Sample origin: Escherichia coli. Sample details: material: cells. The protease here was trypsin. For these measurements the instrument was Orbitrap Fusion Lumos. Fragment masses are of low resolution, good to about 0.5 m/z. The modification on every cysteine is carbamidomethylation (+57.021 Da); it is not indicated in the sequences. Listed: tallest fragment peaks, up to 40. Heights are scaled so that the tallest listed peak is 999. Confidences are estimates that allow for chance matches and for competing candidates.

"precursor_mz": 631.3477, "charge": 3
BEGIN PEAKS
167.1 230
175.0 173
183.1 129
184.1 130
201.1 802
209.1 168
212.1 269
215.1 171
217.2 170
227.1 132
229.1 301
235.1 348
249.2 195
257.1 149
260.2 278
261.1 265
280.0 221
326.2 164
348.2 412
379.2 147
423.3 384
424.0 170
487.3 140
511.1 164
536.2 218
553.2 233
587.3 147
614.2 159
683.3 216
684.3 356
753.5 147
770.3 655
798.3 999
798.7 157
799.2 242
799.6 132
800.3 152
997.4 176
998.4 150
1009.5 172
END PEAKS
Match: DLLREGNPNLSFIYLK
Probability correct: 99%
Calculated monoisotopic mass: 1891.0203 Da
Share of listed intensity explained: 45%
Cleavages seen: 10 of 15
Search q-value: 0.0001
Protein: Thermoresistant gluconokinase (gntK, P46859)
Neutral mass: 1891.021 Da
Residues whose order the peaks leave open: D1-L2, L3-G6, L15-K16
Interpreted peaks: a_2 at 201.1; b_2 at 229.1; y_2 at 260.2; y_3 at 423.3; y_4 at 536.2; y_5 at 683.3; b_6 at 684.3; y_6 at 770.3; b_7 at 798.3; y_8 at 997.4; b_9 at 1009.5